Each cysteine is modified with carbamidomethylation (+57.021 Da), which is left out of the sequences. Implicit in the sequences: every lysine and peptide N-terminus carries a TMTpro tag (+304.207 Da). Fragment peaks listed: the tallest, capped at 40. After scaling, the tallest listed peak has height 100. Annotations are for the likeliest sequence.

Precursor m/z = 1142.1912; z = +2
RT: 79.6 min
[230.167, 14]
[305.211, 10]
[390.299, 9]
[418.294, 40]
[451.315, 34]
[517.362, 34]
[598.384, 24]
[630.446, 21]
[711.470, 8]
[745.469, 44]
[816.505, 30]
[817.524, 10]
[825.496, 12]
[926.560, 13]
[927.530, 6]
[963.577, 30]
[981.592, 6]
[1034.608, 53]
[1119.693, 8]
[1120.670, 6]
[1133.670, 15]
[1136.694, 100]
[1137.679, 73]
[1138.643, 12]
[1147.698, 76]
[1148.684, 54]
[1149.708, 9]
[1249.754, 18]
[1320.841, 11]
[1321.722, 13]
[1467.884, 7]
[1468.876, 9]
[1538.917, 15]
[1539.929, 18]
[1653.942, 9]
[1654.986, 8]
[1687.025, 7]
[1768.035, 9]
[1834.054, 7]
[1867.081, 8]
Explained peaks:
- y1 +K, 451.315
- y2 +F, 598.384
- y3 +L, 711.470
- y4 +N, 825.496
- y5 +T, 926.560
- y7 +PL, 1136.694
- y8 +L, 1249.754
- y10 +FA, 1467.884
- y11 +A, 1538.917
- y12 +D, 1653.942
- b1 +L, 418.294
- b2 +V, 517.362
- b3 +L, 630.446
- b4 +D, 745.469
- b5 +A, 816.505
- b6 +F, 963.577
- b7 +A, 1034.608
- b8 +L, 1147.698
- a1, 390.299
- precursor-17(2+), 1133.670
- tag ion, 305.211
- y10 M+1, 1468.876
- y11 M+1, 1539.929
Candidates, best first:
1) LVLDAFALPLTNLFK: almost certain
Modified residues: only the fixed ones
Elemental formula: C98[13C]14H181N19[15N]4O26
Theoretical neutral mass: 2282.3899 Da
Precursor error: -9.7 ppm
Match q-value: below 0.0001
Observed mass: 2282.368 Da
Order not fixed by the main ion series: P9-L10

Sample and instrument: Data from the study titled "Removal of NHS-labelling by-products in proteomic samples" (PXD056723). Species in the dataset: Homo sapiens and Bos taurus. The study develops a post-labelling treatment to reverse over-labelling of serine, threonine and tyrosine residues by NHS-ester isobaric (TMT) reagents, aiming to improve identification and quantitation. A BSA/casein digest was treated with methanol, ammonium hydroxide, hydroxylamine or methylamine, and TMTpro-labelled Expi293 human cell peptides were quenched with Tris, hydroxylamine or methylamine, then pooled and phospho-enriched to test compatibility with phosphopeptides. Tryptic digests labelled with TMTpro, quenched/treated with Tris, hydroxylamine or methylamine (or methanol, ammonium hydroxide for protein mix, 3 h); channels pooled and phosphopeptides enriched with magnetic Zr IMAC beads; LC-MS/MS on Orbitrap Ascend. Sample details: strain: Expi293; material: cell line tryptic peptides; treatment: Tris quench. The proteins were cleaved with trypsin. Tandem mass spectra were obtained on Orbitrap Ascend by means of HCD fragmentation.